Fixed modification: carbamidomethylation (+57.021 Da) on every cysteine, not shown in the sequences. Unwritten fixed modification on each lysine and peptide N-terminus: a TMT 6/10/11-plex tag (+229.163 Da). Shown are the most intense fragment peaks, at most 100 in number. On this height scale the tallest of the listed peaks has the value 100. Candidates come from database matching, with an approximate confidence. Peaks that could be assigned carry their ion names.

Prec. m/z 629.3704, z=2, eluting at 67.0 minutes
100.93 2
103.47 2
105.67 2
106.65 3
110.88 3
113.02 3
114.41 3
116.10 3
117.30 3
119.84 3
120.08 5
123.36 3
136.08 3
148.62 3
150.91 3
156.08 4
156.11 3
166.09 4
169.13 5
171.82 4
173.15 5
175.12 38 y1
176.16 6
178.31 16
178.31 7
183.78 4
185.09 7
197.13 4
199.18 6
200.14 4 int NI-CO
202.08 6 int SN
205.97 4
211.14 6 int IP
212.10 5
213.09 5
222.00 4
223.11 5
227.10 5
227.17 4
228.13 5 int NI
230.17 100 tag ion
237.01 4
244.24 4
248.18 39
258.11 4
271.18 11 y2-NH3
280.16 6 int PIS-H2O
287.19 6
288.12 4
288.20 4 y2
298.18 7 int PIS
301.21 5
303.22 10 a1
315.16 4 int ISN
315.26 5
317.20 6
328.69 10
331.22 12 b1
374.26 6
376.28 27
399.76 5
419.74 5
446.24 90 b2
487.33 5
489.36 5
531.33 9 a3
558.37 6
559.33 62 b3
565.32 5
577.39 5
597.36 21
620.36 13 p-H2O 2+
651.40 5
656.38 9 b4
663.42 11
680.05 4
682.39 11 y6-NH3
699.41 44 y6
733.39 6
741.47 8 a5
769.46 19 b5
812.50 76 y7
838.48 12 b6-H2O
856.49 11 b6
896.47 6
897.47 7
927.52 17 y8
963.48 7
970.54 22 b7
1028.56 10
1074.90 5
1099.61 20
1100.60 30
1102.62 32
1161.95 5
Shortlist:
1) TDIPISNIR - 99%
Modifications: only the fixed ones; Molecular formula: C52[13C]4H97N14[15N]O17; Monoisotopic mass: 1256.7291 Da; Precursor mass error: -2.3 ppm; Backbone bonds with an ion: 8 of 8; Precursor neutral mass: 1256.726 Da; Cleavage: one end was not made by the enzyme

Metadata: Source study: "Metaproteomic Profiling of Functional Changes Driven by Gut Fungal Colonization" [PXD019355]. Sample origin: Mus musculus. Conditions of this sample: material: jejunal tissue. Digestion: trypsin. Fragmentation was carried out by HCD, with Orbitrap Fusion Lumos as the instrument.